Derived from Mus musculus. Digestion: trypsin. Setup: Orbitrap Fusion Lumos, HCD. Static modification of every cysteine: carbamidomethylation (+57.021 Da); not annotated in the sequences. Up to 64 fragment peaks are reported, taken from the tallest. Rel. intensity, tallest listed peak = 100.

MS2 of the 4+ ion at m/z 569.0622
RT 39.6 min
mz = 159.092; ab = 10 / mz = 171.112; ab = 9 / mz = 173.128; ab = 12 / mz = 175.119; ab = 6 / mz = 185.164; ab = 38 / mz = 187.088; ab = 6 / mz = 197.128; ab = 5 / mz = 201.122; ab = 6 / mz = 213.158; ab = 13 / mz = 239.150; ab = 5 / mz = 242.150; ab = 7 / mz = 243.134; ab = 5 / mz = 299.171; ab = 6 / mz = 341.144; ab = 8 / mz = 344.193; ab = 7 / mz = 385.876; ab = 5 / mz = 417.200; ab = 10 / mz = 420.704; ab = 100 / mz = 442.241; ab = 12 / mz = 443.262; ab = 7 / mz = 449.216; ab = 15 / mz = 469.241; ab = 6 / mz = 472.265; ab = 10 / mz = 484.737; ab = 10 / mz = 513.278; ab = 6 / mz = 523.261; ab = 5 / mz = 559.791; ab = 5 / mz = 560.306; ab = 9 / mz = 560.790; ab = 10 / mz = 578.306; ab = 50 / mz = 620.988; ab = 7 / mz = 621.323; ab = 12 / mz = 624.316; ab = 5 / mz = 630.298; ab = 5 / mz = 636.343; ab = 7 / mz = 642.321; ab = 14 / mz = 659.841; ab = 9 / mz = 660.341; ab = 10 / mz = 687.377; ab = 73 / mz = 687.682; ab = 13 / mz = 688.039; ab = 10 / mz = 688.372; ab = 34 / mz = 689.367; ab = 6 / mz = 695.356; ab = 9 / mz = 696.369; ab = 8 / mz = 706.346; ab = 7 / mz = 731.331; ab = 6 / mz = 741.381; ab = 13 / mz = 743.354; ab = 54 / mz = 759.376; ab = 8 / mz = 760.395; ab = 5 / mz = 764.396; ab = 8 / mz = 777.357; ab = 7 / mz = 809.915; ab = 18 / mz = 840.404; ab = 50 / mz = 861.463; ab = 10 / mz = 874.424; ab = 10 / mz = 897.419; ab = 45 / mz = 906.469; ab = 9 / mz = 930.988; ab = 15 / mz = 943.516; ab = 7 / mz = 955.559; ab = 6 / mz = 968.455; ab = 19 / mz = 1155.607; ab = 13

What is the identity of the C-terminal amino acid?
It is arginine (R).

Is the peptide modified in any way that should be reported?
Yes, the peptide bears a diglycine remnant of ubiquitin on K5.

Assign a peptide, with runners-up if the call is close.
IVTVK[GG]TQAYPDQKPGTSGLR
Conf.: very high
Other candidates: n/a

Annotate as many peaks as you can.
y1 175.119
y7 687.377
y7^2 344.193
y9 943.516
y9^2 472.265
y11 1155.607
y11^2 578.306
y11^3 385.876
y12^2 659.841
y13^2 695.356
y14^2 759.376
y15^2 809.915
y16^2 930.988
y16^3 620.988
b2 213.158
b8 955.559
a2 185.164
int PDQ 341.144
int TVK[GG] 443.262
int PDQK 469.241
y16^3 M+1 621.323
y12^2 M+1 660.341

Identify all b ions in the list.
b2 and b8.

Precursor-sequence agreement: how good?
m/z calculated: 569.0617. Resulting error: +0.9 ppm.

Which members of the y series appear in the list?
y1, y7, y9, y11, y12, y13, y14, y15 and y16.

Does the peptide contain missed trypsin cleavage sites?
Zero.